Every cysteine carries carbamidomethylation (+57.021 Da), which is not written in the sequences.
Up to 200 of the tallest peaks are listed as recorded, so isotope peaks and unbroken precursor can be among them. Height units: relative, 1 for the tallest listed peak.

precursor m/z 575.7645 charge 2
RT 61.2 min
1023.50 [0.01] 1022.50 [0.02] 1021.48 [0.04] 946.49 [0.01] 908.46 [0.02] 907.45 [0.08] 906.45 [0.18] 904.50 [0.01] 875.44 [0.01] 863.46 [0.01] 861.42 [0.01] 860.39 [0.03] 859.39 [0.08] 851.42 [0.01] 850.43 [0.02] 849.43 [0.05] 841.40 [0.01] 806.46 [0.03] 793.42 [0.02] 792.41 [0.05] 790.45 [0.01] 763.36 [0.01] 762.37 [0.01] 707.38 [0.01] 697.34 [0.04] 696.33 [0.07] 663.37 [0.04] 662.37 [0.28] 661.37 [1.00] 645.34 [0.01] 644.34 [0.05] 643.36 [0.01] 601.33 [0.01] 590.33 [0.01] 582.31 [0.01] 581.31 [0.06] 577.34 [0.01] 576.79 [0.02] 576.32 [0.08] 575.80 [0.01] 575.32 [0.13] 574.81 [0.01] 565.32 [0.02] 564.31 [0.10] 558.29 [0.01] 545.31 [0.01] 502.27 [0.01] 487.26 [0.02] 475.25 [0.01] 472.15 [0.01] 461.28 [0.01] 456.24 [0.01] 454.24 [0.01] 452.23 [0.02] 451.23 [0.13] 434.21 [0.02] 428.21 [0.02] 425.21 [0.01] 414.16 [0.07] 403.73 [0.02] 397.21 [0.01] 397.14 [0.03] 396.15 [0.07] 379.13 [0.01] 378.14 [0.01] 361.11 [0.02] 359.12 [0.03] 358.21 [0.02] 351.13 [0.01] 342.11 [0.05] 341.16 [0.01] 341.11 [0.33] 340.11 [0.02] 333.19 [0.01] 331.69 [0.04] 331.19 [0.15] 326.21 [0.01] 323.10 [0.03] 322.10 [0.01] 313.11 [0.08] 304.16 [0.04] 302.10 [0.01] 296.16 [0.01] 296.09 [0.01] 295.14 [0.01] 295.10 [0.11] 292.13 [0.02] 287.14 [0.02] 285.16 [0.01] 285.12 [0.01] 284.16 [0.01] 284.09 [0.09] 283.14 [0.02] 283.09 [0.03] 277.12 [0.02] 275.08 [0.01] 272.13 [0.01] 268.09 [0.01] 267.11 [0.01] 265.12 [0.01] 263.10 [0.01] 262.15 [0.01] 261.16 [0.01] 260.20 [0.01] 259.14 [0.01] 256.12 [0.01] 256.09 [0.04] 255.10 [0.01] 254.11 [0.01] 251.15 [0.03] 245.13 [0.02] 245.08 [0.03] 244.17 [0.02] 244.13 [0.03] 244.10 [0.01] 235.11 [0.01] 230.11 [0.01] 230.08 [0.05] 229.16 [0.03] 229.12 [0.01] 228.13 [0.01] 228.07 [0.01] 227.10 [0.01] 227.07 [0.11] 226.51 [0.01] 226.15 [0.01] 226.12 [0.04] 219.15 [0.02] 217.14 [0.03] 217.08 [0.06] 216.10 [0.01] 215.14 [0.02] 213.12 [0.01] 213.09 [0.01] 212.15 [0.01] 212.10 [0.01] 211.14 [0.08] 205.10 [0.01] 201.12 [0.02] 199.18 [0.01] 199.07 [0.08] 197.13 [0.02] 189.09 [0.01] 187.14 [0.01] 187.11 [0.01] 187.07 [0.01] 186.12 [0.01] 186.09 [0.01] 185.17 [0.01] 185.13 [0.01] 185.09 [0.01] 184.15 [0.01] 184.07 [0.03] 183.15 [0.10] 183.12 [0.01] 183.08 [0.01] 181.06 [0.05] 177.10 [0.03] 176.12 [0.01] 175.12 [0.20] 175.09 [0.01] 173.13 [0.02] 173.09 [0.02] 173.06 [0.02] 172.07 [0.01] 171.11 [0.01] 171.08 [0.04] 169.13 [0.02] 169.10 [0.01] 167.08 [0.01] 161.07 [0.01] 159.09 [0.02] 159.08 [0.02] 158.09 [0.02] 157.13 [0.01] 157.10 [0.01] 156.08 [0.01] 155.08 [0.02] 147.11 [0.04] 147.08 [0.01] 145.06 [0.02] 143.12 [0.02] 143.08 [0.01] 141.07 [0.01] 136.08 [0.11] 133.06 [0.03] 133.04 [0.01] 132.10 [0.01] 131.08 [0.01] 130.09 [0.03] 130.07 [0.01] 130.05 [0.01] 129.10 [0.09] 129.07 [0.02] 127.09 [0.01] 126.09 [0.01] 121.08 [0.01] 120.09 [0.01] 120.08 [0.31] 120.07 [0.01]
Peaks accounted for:
ion	m/z
y1	175.12
y2	304.16
y3	451.23
y4	564.31
y5	661.37
y5²⁺	331.19
y6	792.41
y7	849.43
y8	906.45
y9	1021.48
b2	245.08
b3	302.10
b4	359.12
y1-NH3	158.09
y2-NH3	287.14
y3-NH3	434.21
y5-H2O	643.36
y5-NH3	644.34
b2-H2O	227.07
b3-H2O	284.09
b4-H2O	341.11
b5-H2O	472.15
a2	217.08
internal DG-CO	145.06
internal DG	173.06
internal PL-CO	183.15
internal PL	211.14
internal DGG	230.08
internal LF	261.16
internal FE	277.12
internal PLF	358.21
internal PLFE	487.26
F immonium	120.08
F immonium+i	121.08
y1+i	176.12
internal PL-CO+i	184.15
internal PL+i	212.15
b2-H2O+i	228.07
y5²⁺+i	331.69
b4-H2O+i	342.11
y3+i	452.23
y4+i	565.32
y5-NH3+i	645.34
y5+i	662.37
y5+2i	663.37
y6+i	793.42
y7+i	850.43
y8+i	907.45
y8+2i	908.46
Sequences that fit:
1) EDGGMPLFER (99%)
Modifications: none
Molecular formula: C49H75N13O17S
Calculated monoisotopic mass: 1149.5125 Da
Precursor mass error: +1.7 ppm
Bond coverage: 9 of 9
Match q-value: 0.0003
Precursor neutral mass: 1149.514 Da
Order taken from the database: none

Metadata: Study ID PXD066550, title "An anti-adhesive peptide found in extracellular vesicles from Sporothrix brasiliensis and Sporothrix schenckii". This sample is of Sporothrix sp. origin. The sample was digested using trypsin. Recorded with HCD fragmentation (instrument: Orbitrap Exploris 480).